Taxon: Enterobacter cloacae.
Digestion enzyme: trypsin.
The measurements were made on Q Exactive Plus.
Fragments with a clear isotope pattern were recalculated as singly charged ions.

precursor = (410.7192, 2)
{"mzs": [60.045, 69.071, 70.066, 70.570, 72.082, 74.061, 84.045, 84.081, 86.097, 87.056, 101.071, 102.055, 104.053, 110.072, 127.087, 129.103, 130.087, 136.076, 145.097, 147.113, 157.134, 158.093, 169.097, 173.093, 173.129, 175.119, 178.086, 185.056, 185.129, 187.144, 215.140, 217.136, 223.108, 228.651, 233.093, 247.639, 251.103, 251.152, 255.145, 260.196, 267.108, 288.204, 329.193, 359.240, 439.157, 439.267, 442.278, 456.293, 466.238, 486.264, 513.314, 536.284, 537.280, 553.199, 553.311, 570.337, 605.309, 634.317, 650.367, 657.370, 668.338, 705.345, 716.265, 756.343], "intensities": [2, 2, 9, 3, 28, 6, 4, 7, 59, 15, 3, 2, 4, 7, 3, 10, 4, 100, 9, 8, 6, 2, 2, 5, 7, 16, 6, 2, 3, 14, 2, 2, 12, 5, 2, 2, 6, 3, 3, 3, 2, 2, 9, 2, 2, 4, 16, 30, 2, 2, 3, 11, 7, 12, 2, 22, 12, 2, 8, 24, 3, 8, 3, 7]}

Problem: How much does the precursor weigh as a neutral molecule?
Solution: 819.424 Da, calculated as (m/z − 1.00728) × 2.

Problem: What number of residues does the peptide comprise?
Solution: Residues: 7.

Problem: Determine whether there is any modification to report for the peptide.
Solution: No modifications to list.

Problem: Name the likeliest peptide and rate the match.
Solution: YSNPALR
Probability: 99%

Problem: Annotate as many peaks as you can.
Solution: imm. Y = 136.08; imm. L/I = 86.10; y4 = 456.29; y6 = 657.37; y5 = 570.34; y1 = 175.12; imm. N = 87.06; a2 = 223.11; imm. P = 70.07; int. AL-CO = 157.13; b2 = 251.10; y4^2 = 228.65; y4-NH3 = 439.27; int. AL = 185.13; y5-NH3 = 553.31; y1-NH3 = 158.09; imm. S = 60.05; int. PA = 169.10; y2 = 288.20; y3 = 359.24; b2-H2O = 233.09

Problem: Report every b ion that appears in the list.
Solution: b2.

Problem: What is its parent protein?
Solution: Fructuronate reductase (TUM16652_32230, A0ABD0BWN2), residues 354 to 360 (not unique: other genes encoding it, 11).